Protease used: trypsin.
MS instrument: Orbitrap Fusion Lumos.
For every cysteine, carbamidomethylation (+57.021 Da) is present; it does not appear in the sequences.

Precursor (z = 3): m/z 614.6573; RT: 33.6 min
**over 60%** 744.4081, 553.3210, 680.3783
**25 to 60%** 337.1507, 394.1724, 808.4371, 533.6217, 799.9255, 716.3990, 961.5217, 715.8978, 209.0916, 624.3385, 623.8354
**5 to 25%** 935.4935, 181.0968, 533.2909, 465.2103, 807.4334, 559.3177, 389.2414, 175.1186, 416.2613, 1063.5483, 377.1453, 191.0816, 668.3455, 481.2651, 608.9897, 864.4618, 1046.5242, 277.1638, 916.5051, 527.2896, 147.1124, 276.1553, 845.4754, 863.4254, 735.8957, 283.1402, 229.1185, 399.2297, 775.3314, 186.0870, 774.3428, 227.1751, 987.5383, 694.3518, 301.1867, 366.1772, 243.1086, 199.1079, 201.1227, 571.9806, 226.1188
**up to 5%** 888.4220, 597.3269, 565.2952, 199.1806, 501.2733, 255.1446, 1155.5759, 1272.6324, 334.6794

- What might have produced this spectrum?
  EPQGALERPPVDHGLAR [0.99]

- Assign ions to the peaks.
  175.12 (y(1) +R), 416.26 (y(4) +GLA), 553.32 (y(5) +H), 277.16 (y(5)(2+)), 668.35 (y(6) +D), 334.68 (y(6)(2+)), 864.46 (y(8) +PV), 961.52 (y(9) +P), 481.27 (y(9)(2+)), 559.32 (y(10)(2+) +R), 623.84 (y(11)(2+) +E), 680.38 (y(12)(2+) +L), 715.90 (y(13)(2+) +A), 744.41 (y(14)(2+) +G), 808.44 (y(15)(2+) +Q), 735.90 (y(14)-NH3(2+)), 799.93 (y(15)-NH3(2+)), 209.09 (b(2)-H2O), 337.15 (b(3)-H2O), 394.17 (b(4)-H2O), 465.21 (b(5)-H2O), 1272.63 (b(12)-NH3), 199.11 (a(2)), 608.99 (p-NH3(3+)), 186.09 (QG internal), 226.12 (PQ internal), 283.14 (PQG internal), 624.34 (y(11)(2+) isotope), 716.40 (y(13)(2+) isotope)

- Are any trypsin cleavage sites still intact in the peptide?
  No site was missed.